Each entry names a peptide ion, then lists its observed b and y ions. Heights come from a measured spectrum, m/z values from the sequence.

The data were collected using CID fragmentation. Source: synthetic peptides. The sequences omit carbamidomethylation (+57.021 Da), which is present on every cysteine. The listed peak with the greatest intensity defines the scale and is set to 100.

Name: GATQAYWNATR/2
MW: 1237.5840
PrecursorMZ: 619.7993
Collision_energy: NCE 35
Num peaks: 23
175.119 2 y1
230.114 11 b3
276.167 28 y2
324.167 1 y5++
347.204 46 y3
358.172 13 b4
405.698 3 y6++
429.209 29 b5
441.217 4 y7++
461.247 46 y4
505.246 42 y8++
555.770 52 y9++
591.289 12 y10++
592.273 100 b6
647.326 84 y5
778.352 26 b7
810.389 79 y6
881.426 42 y7
892.395 24 b8
963.432 25 b9
1009.485 8 y8
1064.480 13 b10
1110.533 7 y9

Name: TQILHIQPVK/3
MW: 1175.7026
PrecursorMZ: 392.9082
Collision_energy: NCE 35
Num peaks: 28
123.594 1 y2++
147.113 2 y1
172.121 1 y3++
230.114 16 b2
236.150 1 y4++
246.181 1 y2
292.692 3 y5++
297.174 1 b5++
343.198 6 b3
343.234 6 y3
353.716 4 b6++
361.221 9 y6++
417.745 13 b7++
417.763 13 y7++
456.282 1 b4
466.272 2 b8++
471.293 2 y4
474.305 100 y8++
515.806 1 b9++
538.335 10 y9++
584.377 4 y5
593.341 1 b5
706.425 1 b6
721.436 2 y6
834.483 1 b7
834.520 1 y7
931.536 1 b8
947.604 1 y8

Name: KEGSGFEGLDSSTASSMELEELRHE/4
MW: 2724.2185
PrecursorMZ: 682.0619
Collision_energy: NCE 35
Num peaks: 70
221.114 1 y3++
228.454 1 y5+++
230.114 1 b5++
258.145 1 b2
277.656 1 y4++
285.119 1 y2
303.648 1 b6++
309.163 1 y7+++
315.166 1 b3
342.177 1 y5++
368.169 3 b7++
396.680 3 b8++
402.198 3 b4
441.220 3 y3
453.222 22 b9++
459.220 2 b5
463.241 1 y7++
477.558 1 y12+++
510.735 22 b10++
511.240 18 y13+++
527.762 2 y8++
540.251 4 y14+++
554.251 28 b11++
554.305 28 y4
569.261 4 y15+++
597.767 8 b12++
606.288 12 b6
607.604 10 y16+++
636.798 6 y10++
648.291 13 b13++
664.306 27 y18+++
683.347 1 y5
683.810 1 b14++
707.320 3 y19+++
715.833 50 y12++
727.326 3 b15++
735.331 17 b7
756.343 2 y20+++
766.357 64 y13++
770.842 1 b16++
775.350 3 y21+++
792.352 52 b8
804.360 2 y22+++
809.872 46 y14++
812.390 3 y6
814.376 5 b23+++
836.362 13 b17++
853.388 49 y15++
860.062 6 b24+++
866.382 4 y24+++
900.883 7 b18++
905.436 14 b9
910.902 100 y16++
957.425 4 b19++
967.444 14 y17++
995.955 11 y18++
1020.463 4 b10
1054.516 1 y8
1060.476 1 y19++
1086.468 1 b21++
1107.495 1 b11
1162.521 1 y21++
1194.527 1 b12
1234.548 1 y23++
1295.575 1 b13
1299.069 1 y24++
1359.621 1 y11
1366.612 1 b14
1430.658 1 y12
1531.706 1 y13

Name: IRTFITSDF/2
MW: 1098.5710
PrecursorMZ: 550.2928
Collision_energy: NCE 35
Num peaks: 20
166.086 16 y1
270.192 7 b2
281.113 27 y2
316.200 1 b5++
366.724 6 b6++
368.145 17 y3
371.240 2 b3
410.240 2 b7++
467.753 62 b8++
469.193 56 y4
493.751 1 y8++
518.309 15 b4
582.277 8 y5
631.393 100 b5
729.345 1 y6
732.440 50 b6
819.472 30 b7
830.393 9 y7
934.499 58 b8
986.494 1 y8

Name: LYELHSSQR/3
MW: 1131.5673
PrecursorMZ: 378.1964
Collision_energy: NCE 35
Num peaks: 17
152.092 1 y2++
175.119 3 y1
195.608 1 y3++
277.155 100 b2
303.178 3 y2
372.190 1 b6++
390.210 9 y3
406.197 12 b3
477.242 44 y4
479.735 1 b8++
519.281 1 b4
614.300 10 y5
656.340 1 b5
727.385 4 y6
743.372 1 b6
830.404 1 b7
856.427 1 y7

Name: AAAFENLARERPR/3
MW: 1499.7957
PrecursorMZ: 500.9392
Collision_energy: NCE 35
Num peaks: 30
143.081 1 b2
175.119 3 y1
214.119 5 b3
214.640 5 y3++
272.172 2 y2
279.161 1 y4++
357.212 1 y5++
361.187 1 b4
392.730 2 y6++
428.273 2 y3
449.272 2 y7++
472.751 5 b9++
490.230 1 b5
506.294 1 y8++
537.272 1 b10++
557.315 2 y4
570.815 18 y9++
604.273 2 b6
615.323 2 b11++
644.349 44 y10++
663.849 3 b12++
679.868 100 y11++
713.417 1 y5
715.387 17 y12++
717.357 1 b7
784.454 3 y6
788.394 1 b8
897.538 1 y7
944.495 1 b9
1073.537 1 b10

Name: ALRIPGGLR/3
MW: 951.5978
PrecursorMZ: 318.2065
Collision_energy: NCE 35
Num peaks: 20
171.118 2 b3++
173.116 2 y3++
175.119 4 y1
185.128 12 b2
227.660 4 b4++
250.153 56 y5++
276.187 29 b5++
288.203 4 y2
304.698 13 b6++
333.208 2 b7++
341.230 6 b3
345.224 10 y3
384.746 100 y7++
389.750 2 b8++
402.246 24 y4
441.288 41 y8++
454.314 25 b4
499.299 13 y5
551.366 1 b5
608.388 1 b6

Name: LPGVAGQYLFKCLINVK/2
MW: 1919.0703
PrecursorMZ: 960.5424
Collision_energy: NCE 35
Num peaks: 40
268.166 1 b3
360.224 28 y3
367.234 7 b4
438.271 12 b5
473.308 15 y4
495.293 5 b6
511.297 4 y8++
586.392 13 y5
623.351 17 b7
649.370 3 y10++
667.850 4 b12++
713.400 3 y11++
724.392 6 b13++
741.911 17 y12++
746.423 49 y6
777.429 28 y13++
786.414 37 b8
826.963 21 y14++
837.955 28 b15++
855.474 100 y15++
874.518 45 y7
887.490 62 b16++
899.499 38 b9
904.000 87 y16++
1021.586 63 y8
1046.567 43 b10
1134.670 50 y9
1174.662 24 b11
1297.734 56 y10
1334.693 11 b12
1425.792 11 y11
1447.777 25 b13
1482.814 48 y12
1553.851 43 y13
1560.861 47 b14
1652.919 2 y14
1674.904 7 b15
1709.941 13 y15
1773.972 3 b16
1806.994 1 y16

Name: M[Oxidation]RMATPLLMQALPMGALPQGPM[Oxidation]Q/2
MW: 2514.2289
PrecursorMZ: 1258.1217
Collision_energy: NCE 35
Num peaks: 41
391.165 2 y3
435.184 1 b3
448.186 5 y4
506.221 1 b4
576.245 1 y5
607.269 5 b5
673.297 65 y6
687.359 1 b12++
704.322 1 b6
786.381 11 y7
801.405 3 b14++
817.406 2 b7
829.916 1 b15++
857.419 3 y8
865.435 1 b16++
914.440 8 y9
921.977 1 b17++
930.490 7 b8
970.503 1 b18++
1034.532 1 b19++
1045.480 7 y10
1061.530 11 b9
1111.569 1 b21++
1142.533 100 y11
1184.604 1 y22++
1185.087 15 b22++
1189.589 7 b10
1260.626 1 b11
1326.654 4 y13
1373.710 95 b12
1454.713 5 y14
1470.763 3 b13
1585.754 4 y15
1601.803 7 b14
1658.825 2 b15
1698.838 1 y16
1729.862 9 b16
1811.922 1 y17
1842.946 49 b17
1908.974 4 y18
1939.999 1 b18

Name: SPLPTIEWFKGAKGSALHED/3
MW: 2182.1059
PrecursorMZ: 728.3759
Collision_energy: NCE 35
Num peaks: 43
257.119 1 y4++
263.087 1 y2
298.176 5 b3
336.153 1 y6++
395.229 1 b4
400.146 2 y3
428.712 1 y8++
464.230 1 y9++
492.741 2 y10++
496.277 1 b5
513.230 1 y4
556.788 2 y11++
584.267 1 y5
600.327 1 b10++
609.361 1 b6
630.323 3 y12++
664.356 2 b12++
671.299 5 y6
738.403 1 b7
787.884 4 y14++
800.430 1 b15++
835.949 1 b16++
844.426 5 y15++
856.416 2 y8
892.491 3 b17++
894.949 8 y16++
924.483 1 b8
927.453 1 y9
943.476 100 y17++
961.020 6 b18++
984.474 3 y10
1000.018 15 y18++
1025.542 1 b19++
1048.544 1 y19++
1071.551 1 b9
1112.569 1 y11
1199.646 1 b10
1256.667 1 b11
1259.638 1 y12
1327.704 1 b12
1445.717 1 y13
1574.760 1 y14
1599.853 1 b15

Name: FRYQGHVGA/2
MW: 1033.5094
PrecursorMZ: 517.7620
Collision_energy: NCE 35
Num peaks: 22
147.076 1 y2
192.106 1 y4++
246.145 6 y3
298.153 1 b4++
304.177 2 b2
326.664 1 b5++
366.177 1 y7++
383.204 2 y4
395.193 100 b6++
440.225 4 y5
444.228 1 y8++
444.727 90 b7++
467.240 1 b3
473.238 31 b8++
568.284 1 y6
595.299 6 b4
652.320 5 b5
731.347 3 y7
789.379 41 b6
887.448 1 y8
888.448 1 b7
945.469 1 b8

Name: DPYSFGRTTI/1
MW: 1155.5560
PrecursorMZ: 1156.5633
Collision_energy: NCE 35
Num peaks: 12
376.150 1 b3
463.182 1 b4
490.298 1 y4
547.320 1 y5
667.272 1 b6
694.388 1 y6
781.420 1 y7
823.373 1 b7
924.421 1 b8
944.484 2 y8
1025.469 1 b9
1041.536 100 y9

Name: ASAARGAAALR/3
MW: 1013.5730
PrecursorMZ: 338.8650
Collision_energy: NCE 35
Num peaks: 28
144.605 1 y2++
159.076 11 b2
175.119 1 y1
180.124 1 y3++
215.642 1 y4++
229.130 1 b5++
230.114 1 b3
251.161 1 y5++
257.640 1 b6++
288.203 1 y2
293.159 2 b7++
301.151 1 b4
328.677 1 b8++
357.722 1 y7++
359.240 2 y3
364.196 1 b9++
393.241 12 y8++
420.738 1 b10++
428.759 100 y9++
430.277 3 y4
457.252 1 b5
472.275 23 y10++
501.314 1 y5
514.273 1 b6
558.336 1 y6
585.310 1 b7
656.347 1 b8
727.385 1 b9